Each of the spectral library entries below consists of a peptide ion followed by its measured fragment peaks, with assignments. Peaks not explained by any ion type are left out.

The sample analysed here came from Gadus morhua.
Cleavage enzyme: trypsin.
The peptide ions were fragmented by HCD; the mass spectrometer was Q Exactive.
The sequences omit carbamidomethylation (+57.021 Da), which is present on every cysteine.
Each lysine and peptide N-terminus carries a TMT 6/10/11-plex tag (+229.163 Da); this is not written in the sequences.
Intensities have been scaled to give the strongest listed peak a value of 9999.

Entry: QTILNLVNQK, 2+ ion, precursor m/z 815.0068
230.170: 9999 "whole tag"
330.233: 1320 "a1"
358.228: 2735 "b1"
376.275: 3706 "y1"
431.279: 581 "a2"
459.275: 2732 "b2"
487.307: 495 "y2-NH3"
504.333: 1498 "y2"
544.365: 981 "a3"
554.348: 548 "b3-H2O"
572.359: 2592 "b3"
618.376: 3216 "y3"
685.444: 1638 "b4"
717.445: 1933 "y4"
799.486: 2880 "b5"
806.000: 784 "precursor-H2O^2"
806.494: 1855 "precursor-NH3^2"
830.529: 1035 "y5"
912.570: 2158 "b6"
944.570: 1700 "y6"
1011.637: 1342 "b7"
1057.656: 1557 "y7"
1125.680: 514 "b8"
1170.739: 587 "y8"
1271.789: 1078 "y9"
Assignment confidence: 0.99

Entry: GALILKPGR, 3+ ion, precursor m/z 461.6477
112.087: 529 "imm R-NH3"
158.092: 781 "y1-NH3"
175.119: 2645 "y1"
230.170: 9999 "whole tag"
287.191: 1007 "b1"
312.166: 1046 "y3-NH3"
329.193: 1246 "y3"
358.229: 817 "b2"
400.276: 3605 "y5^2"
471.313: 1662 "b3"
513.360: 4206 "y7^2"
527.873: 2407 "b6^2"
584.397: 1491 "b4"
697.482: 559 "b5"
799.537: 480 "y5"
Assignment confidence: 0.99

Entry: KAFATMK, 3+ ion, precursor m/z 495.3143
120.081: 1156 "imm F"
230.171: 9999 "whole tag"
294.218: 1891 "b1^2"
329.736: 1705 "b2^2"
376.276: 3616 "y1"
403.271: 2873 "b3^2"
438.789: 1597 "b4^2"
489.313: 2245 "b5^2"
507.317: 2055 "y2"
554.834: 682 "b6^2"
587.428: 938 "b1"
608.364: 2778 "y3"
658.466: 581 "b2"
679.403: 2435 "y4"
826.470: 1589 "y5"
876.574: 771 "b4"
897.508: 1920 "y6"
977.619: 812 "b5"
Assignment confidence: 0.99

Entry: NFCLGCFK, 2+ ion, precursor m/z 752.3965
120.081: 1879 "imm F"
230.170: 9999 "whole tag"
316.218: 882 "a1"
344.213: 3066 "b1"
376.276: 3706 "y1"
463.287: 1201 "a2"
491.282: 1421 "b2"
523.344: 1361 "y2"
623.318: 947 "a3"
651.313: 2656 "b3"
683.375: 1009 "y3"
736.403: 516 "a4"
740.397: 3417 "y4"
743.883: 1016 "precursor-NH3^2"
764.397: 1211 "b4"
821.418: 1013 "b5"
853.482: 1466 "y5"
953.454: 802 "a6"
981.449: 916 "b6"
1013.512: 1400 "y6"
1100.524: 462 "a7"
1128.517: 397 "b7"
1160.580: 1252 "y7"
Assignment confidence: 0.99

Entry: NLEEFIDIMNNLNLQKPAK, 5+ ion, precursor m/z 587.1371
120.081: 6401 "imm F"
200.140: 481 "internal NL-CO"
201.123: 1970 "internal ID-CO"
228.134: 691 "internal NL"
229.093: 603 "internal NN"
229.118: 1400 "internal ID"
230.170: 4624 "whole tag"
246.091: 806 "internal MN"
272.687: 443 "y3^2"
342.177: 434 "internal NNL"
344.213: 1714 "b1"
360.134: 525 "internal MNN"
376.187: 677 "internal FID"
376.276: 2861 "y1"
429.303: 640 "a2"
447.313: 1111 "y2"
451.315: 3466 "y4^2"
457.297: 2583 "b2"
486.324: 888 "internal QK"
506.830: 655 "y5-NH3^2"
515.345: 2524 "y5^2"
544.366: 8110 "y3"
558.346: 472 "a3"
571.887: 2995 "y6^2"
599.408: 567 "internal LQK"
620.395: 578 "y7-NH3^2"
620.896: 622 "y7-NH3^2+i"
628.908: 5878 "y7^2"
685.451: 1271 "y8^2"
687.388: 1338 "a4"
713.452: 808 "internal NLQK"
715.383: 9999 "b4"
742.472: 836 "y9^2"
790.981: 401 "y10-NH3^2"
799.494: 864 "y10^2"
834.456: 1077 "a5"
862.451: 5800 "b5"
865.013: 533 "y11^2"
865.515: 635 "y11^2+i"
975.535: 583 "b6"
1090.562: 2815 "b7"
Assignment confidence: 0.99